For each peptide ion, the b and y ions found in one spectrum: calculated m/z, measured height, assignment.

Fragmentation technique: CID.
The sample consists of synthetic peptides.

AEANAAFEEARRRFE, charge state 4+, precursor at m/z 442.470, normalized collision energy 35
148.060	1	y1
201.087	4	b2
203.115	1	y4+++
226.119	1	y3++
255.149	1	y5+++
272.124	1	b3
278.828	1	y6+++
295.129	1	y2
304.169	1	y4++
321.842	1	y7+++
364.856	1	y8+++
382.220	1	y5++
386.167	1	b4
417.738	1	y6++
437.558	1	y10+++
439.550	1	b12+++
451.230	1	y3
457.204	1	b5
461.237	1	y11+++
482.260	1	y7++
491.583	1	b13+++
499.252	4	y12+++
522.931	100	y13+++
528.241	1	b6
540.606	1	b14+++
546.781	1	y8++
565.945	17	y14+++
580.770	1	b11++
607.331	1	y4
620.315	1	y9++
655.834	1	y10++
675.310	1	b7
691.352	1	y11++
736.871	1	b13++
748.374	1	y12++
763.432	1	y5
810.406	1	b14++
933.395	1	b9

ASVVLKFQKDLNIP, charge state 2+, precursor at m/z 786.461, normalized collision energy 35
229.155	1	y2
258.145	1	b3
343.198	2	y3
357.213	4	b4
373.234	1	b7++
414.235	1	y7++
437.263	1	b8++
456.282	1	y4
470.297	6	b5
501.311	1	b9++
558.824	1	b10++
571.309	1	y5
598.392	4	b6
608.358	1	y10++
615.366	2	b11++
672.388	13	b12++
699.404	3	y6
728.930	100	b13++
745.461	4	b7
827.462	1	y7
873.519	19	b8
974.531	4	y8
1001.614	3	b9
1102.625	2	y9
1116.641	3	b10
1215.710	1	y10
1229.725	3	b11
1314.778	1	y11
1343.768	2	b12
1456.852	1	b13

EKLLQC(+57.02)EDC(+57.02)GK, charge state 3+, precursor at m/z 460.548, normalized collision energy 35
147.113	1	y1
182.586	1	y3++
186.118	1	b3++
204.134	3	y2
240.100	13	y4++
258.145	1	b2
304.621	4	y5++
306.689	1	b5++
364.165	10	y3
371.229	1	b3
384.636	47	y6++
386.705	2	b6++
448.665	100	y7++
451.226	2	b7++
479.192	30	y4
484.313	2	b4
505.208	7	y8++
561.750	22	y9++
588.755	1	b9++
608.234	33	y5
612.372	2	b5
617.266	4	b10++
625.797	2	y10++
768.265	30	y6
772.402	1	b6
896.324	1	y7
901.445	1	b7